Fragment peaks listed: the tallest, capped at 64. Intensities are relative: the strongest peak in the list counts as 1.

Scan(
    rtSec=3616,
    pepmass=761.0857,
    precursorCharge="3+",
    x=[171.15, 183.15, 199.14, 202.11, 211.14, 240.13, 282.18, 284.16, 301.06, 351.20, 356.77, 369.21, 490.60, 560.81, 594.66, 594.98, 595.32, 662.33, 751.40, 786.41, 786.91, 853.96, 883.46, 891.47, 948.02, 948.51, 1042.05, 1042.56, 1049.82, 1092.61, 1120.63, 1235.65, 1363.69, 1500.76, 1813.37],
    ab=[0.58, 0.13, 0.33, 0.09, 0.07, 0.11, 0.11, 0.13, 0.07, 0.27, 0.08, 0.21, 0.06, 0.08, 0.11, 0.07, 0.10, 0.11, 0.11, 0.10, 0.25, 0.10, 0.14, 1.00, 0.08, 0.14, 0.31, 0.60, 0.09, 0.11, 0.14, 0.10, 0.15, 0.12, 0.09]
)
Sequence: VVSTLPIAHQDWLRGKEFK(cam)
Probability correct: 0.15
Not ruled out: VVSTLPIAHQDWLRGKE(cam)FK (0.15); VVSTLPIAHQDWLRGK(cam)EFK (0.05); other (0.65)
Too few site-determining ions to place the modification firmly.
Fragment annotation, assuming the first: 351.20 = y2; 1120.63 = y8; 560.81 = y8²⁺; 1235.65 = y9; 1500.76 = y11; 786.41 = y12²⁺; 891.47 = y14²⁺; 948.02 = y15²⁺; 1042.05 = y17²⁺; 199.14 = b2; 369.21 = b4-H2O; 171.15 = a2; 183.15 = int. LP-CO; 211.14 = int. LP; 282.18 = int. PIA; 662.33 = int. PIAHQD; 1042.56 = y17²⁺+i

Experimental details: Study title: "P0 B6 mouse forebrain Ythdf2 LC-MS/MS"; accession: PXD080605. The sample: organism: Mus musculus; strain: C57BL/6; material: forebrain; time: postnatal day 0; genotype: wild type; treatment: IgG control pull-down; extract: co-immunoprecipitation, in-gel digest. The digestion used trypsin. Spectra were acquired by HCD fragmentation; the instrument was Q Exactive Plus.